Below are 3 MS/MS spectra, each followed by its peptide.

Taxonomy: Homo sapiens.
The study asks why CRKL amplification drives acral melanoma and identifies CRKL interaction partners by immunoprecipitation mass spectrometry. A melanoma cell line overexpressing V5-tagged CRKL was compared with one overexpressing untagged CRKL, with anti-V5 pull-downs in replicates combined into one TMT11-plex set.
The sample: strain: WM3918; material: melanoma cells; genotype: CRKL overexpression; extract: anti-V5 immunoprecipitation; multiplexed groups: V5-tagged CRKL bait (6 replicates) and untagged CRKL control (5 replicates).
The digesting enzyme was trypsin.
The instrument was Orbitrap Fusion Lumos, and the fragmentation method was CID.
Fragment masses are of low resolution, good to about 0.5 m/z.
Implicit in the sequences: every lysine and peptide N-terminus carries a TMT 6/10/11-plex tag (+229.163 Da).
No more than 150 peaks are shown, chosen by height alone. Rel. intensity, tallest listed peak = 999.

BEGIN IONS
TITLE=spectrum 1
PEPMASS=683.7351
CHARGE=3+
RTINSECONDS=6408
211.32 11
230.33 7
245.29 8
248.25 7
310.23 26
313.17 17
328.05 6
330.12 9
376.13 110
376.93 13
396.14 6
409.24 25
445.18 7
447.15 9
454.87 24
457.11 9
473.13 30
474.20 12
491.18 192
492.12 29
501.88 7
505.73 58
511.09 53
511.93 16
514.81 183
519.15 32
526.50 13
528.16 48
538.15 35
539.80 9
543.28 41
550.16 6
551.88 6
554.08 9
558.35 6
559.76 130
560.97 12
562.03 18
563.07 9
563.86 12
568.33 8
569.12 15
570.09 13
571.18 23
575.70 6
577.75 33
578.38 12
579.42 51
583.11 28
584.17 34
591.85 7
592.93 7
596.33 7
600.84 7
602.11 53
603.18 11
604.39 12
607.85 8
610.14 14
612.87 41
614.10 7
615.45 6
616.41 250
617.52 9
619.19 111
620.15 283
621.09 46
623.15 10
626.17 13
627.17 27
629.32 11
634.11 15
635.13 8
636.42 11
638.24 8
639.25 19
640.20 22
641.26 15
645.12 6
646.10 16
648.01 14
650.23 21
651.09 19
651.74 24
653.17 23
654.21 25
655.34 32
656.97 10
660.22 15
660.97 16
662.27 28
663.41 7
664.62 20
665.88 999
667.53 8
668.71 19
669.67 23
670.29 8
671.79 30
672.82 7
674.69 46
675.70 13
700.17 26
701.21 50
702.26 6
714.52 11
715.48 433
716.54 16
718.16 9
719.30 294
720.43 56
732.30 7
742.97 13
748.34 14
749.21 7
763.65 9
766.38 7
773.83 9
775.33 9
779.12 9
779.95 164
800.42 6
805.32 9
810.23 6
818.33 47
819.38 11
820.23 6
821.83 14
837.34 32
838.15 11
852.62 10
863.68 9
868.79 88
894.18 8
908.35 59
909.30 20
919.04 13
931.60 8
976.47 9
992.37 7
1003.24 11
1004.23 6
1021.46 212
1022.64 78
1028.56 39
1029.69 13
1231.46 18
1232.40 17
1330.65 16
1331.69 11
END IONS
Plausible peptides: {"IEEVPE[Dehydrated]LPLVVEDK": "highly likely"}
Identified fragments: 665.88 is b10 2+ | 715.48 is b11 2+ | 719.30 is y4 | 620.15 is y3 | 616.41 is b9 2+ | 1021.46 is b7 | 491.18 is y2 | 514.81 is y7 2+ | 779.95 is b12 2+ | 559.76 is b8 2+ | 376.13 is y1 | 1022.64 is b7 isotope | 908.35 is b6 | 505.73 is y7-H2O 2+ | 720.43 is y4 isotope | 511.09 is b7 2+ | 701.21 is y4-H2O | 818.33 is y5 | 621.09 is y3 isotope | 1028.56 is y7 | 837.34 is b13 2+ | 473.13 is y2-H2O | 492.12 is y2 isotope | 583.11 is b3-H2O | 700.17 is b4 | 571.18 is y8 2+ | 909.30 is b6 isotope | 1029.69 is y7 isotope | 376.93 is y1 isotope | 474.20 is y2-H2O isotope | 819.38 is y5 isotope | 702.26 is y4-H2O isotope

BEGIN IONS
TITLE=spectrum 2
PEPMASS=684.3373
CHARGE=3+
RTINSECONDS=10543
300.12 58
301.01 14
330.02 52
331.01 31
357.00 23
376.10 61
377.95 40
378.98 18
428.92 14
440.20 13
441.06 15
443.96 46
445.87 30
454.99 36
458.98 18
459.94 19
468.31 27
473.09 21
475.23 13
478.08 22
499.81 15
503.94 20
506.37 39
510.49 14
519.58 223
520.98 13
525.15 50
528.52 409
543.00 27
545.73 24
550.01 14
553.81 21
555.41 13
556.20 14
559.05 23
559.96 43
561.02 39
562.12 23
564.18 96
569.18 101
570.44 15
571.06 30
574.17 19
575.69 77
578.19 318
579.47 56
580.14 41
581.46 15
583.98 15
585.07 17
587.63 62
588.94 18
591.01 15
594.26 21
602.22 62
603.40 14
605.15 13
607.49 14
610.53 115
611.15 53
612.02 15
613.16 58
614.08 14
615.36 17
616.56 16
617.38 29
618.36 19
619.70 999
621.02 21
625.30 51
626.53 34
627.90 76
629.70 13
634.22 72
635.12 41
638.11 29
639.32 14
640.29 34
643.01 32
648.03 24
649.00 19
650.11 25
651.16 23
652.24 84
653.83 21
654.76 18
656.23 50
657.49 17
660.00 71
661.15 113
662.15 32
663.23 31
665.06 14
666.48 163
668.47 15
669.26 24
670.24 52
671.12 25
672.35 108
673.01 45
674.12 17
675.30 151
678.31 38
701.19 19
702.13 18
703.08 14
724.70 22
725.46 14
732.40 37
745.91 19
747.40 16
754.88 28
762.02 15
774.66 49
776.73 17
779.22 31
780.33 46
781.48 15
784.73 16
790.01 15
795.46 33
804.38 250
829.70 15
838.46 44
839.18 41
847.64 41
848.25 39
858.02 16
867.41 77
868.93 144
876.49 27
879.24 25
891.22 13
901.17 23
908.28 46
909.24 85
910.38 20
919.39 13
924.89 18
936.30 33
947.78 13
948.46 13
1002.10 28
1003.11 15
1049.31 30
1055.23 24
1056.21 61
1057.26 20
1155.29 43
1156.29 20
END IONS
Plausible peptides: {"NVMSAFGLTDDQVSGPPS": "highly likely"}
Identified fragments: 804.38 is b13 2+ | 661.15 is b4 | 300.12 is y3 | 732.40 is b5 | 662.15 is b4 isotope

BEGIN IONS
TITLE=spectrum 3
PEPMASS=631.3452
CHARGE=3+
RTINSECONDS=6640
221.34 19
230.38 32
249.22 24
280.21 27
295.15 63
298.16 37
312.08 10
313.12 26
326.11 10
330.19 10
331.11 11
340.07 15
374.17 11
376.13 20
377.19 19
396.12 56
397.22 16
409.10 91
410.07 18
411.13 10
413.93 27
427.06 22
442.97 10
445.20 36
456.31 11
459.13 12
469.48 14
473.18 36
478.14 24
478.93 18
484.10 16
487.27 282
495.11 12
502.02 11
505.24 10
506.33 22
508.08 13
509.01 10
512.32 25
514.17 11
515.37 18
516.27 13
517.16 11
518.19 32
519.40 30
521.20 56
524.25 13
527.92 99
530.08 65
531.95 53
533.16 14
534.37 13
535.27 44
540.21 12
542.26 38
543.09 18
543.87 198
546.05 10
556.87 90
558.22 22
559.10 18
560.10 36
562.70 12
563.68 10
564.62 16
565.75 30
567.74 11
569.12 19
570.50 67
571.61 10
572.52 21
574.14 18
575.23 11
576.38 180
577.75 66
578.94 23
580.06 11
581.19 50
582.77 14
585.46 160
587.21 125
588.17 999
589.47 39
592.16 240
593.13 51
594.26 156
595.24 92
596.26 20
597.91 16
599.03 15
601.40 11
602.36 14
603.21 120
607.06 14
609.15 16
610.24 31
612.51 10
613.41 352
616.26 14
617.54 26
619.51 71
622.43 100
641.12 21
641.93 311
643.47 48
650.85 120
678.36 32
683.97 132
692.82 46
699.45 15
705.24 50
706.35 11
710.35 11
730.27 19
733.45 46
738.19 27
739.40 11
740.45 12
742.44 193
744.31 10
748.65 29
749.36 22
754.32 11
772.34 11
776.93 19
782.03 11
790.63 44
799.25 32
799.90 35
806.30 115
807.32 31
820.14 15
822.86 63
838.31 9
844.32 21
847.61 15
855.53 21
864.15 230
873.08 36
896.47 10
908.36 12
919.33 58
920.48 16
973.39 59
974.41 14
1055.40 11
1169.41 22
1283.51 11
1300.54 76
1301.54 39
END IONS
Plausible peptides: {"LATQSNEITIPVTFE": "highly likely"}
Identified fragments: 641.93 is b10-H2O 2+ | 487.27 is b7 2+ or a3 | 592.16 is y5 | 864.15 is b14-H2O 2+ | 543.87 is b8 2+ | 585.46 is b9-H2O 2+ | 594.26 is b9 2+ | 650.85 is b10 2+ | 806.30 is y7 | 1300.54 is b10 | 295.15 is y2 | 973.39 is b7 | 919.33 is y8 | 593.13 is y5 isotope | 705.24 is y6 | 643.47 is b4 | 1301.54 is b10 isotope | 873.08 is b14 2+ | 807.32 is y7 isotope | 844.32 is b6 | 920.48 is y8 isotope | 974.41 is b7 isotope | 706.35 is y6 isotope